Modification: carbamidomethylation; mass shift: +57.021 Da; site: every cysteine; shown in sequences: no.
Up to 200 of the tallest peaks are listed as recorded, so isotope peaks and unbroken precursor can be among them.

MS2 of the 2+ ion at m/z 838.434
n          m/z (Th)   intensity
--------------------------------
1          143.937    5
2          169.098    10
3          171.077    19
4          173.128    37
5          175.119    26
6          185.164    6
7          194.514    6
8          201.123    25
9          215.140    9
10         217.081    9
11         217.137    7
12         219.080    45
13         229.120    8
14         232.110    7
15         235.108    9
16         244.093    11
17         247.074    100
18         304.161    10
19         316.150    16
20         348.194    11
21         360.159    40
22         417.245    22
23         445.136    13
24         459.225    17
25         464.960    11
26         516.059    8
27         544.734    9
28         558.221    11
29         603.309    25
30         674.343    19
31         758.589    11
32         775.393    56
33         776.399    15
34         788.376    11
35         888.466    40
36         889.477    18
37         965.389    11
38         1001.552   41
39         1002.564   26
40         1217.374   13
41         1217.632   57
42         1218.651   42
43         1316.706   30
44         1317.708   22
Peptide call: DMIVSELLTAGEIER
How sure: almost certain
Also possible: n/a
Modifications: none | Molecular formula: C71H122N18O26S | Bonds covered: 11 of 14 | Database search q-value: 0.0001 | From protein: Pumilio y domain family member 4 (MMYC01_209655, A0A175VT76) | Position in protein: 844-858 | Protein's organism: Madurella mycetomatis | Residues the ladder does not order: D1-M2, S5-E6, G11-E12
What each peak is: 175.119 is y1 | 215.140 is internal-LT | 217.081 is internal-SE | 219.080 is a2 | 247.074 is b2 | 304.161 is y2 | 316.150 is internal-VSE | 360.159 is b3 | 417.245 is y3 | 459.225 is b4 | 603.309 is y5 | 674.343 is y6 | 775.393 is y7 | 776.399 is y7 isotope | 788.376 is b7 | 888.466 is y8 | 889.477 is y8 isotope | 1001.552 is y9 | 1002.564 is y9 isotope | 1217.632 is y11 | 1316.706 is y12 | 1317.708 is y12 isotope

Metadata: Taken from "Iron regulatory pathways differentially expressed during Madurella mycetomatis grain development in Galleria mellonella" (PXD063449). Sample organism: Madurella mycetomatis. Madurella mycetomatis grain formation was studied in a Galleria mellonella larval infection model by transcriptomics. Mycelia grown 7 days in iron-deplete medium, ground in liquid nitrogen, SDS lysis, FASP tryptic digest; 250 ng peptides on Dionex RSLCnano with Q Exactive, 2 h 13 min gradient, Top15 DDA; Proteome Discoverer search. The sample: strain: MM55; material: mycelia; treatment: iron limitation; time: 7 days; medium: iron-deplete yeast nitrogen base with glucose and glutamine, pH 6.5; extract: SDS lysate, FASP tryptic digest. The digestion used trypsin. Spectra were acquired by HCD fragmentation; the instrument was Q Exactive.